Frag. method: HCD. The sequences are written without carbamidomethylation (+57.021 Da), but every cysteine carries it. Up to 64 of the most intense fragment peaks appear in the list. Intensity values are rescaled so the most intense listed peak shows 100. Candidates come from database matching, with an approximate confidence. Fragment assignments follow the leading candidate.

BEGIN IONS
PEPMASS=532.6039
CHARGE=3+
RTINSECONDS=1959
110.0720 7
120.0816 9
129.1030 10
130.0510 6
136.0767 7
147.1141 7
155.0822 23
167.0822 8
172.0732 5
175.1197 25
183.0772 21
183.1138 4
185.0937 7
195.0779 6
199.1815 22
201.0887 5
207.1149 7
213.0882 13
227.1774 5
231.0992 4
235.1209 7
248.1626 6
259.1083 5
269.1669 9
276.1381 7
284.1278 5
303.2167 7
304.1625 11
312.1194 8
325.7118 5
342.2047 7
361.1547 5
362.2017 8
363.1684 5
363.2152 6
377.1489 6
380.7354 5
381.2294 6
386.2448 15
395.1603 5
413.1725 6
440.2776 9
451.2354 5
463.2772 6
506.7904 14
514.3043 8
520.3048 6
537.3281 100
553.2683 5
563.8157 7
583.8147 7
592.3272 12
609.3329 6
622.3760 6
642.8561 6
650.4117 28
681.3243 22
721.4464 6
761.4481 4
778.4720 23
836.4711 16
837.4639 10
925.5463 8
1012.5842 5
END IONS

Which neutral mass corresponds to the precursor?
The calculation (m/z − 1.00728) × 3 returns 1594.790 Da.

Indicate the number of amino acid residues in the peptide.
14 amino acid residues.

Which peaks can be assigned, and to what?
175.1197 -> y1 +R, 303.2167 -> y2 +K, 440.2776 -> y3 +H, 537.3281 -> y4 +P, 269.1669 -> y4++, 650.4117 -> y5 +L, 325.7118 -> y5++, 778.4720 -> y6 +Q, 925.5463 -> y7 +F, 463.2772 -> y7++, 1012.5842 -> y8 +S, 506.7904 -> y8++, 563.8157 -> y9++ +N, 592.3272 -> y10++ +G, 642.8561 -> y11++ +T, 183.0772 -> b2 +(-17.03)-QA, 312.1194 -> b3 +E, 413.1725 -> b4 +T, 520.3048 -> y4-NH3, 761.4481 -> y6-NH3, 381.2294 -> y6-NH3++, 583.8147 -> y10-NH3++, 395.1603 -> b4-H2O, 155.0822 -> a2, 284.1278 -> a3, 172.0732 -> internal GN, 201.0887 -> internal AE, 213.0882 -> internal ET-H2O, 231.0992 -> internal ET, 235.1209 -> internal PH, 259.1083 -> internal GNS, 276.1381 -> internal FQ, 363.1684 -> internal SFQ, 363.2152 -> internal PHK, 110.0720 -> Imm-H, 120.0816 -> Imm-F

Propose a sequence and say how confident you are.
(-17.03)-QAETGNSFQLPHKR [99%]

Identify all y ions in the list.
y1, y2, y3, y4, y5, y6, y7, y8, y9, y10 and y11.

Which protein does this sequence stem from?
Insulin-like peptide INSL5 (INSL5, Q9Y5Q6), residues 58 to 71.

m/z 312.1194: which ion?
The peak at m/z 312.1194 comes from b3, that is, the first 3 residues (QAE), charge 1+.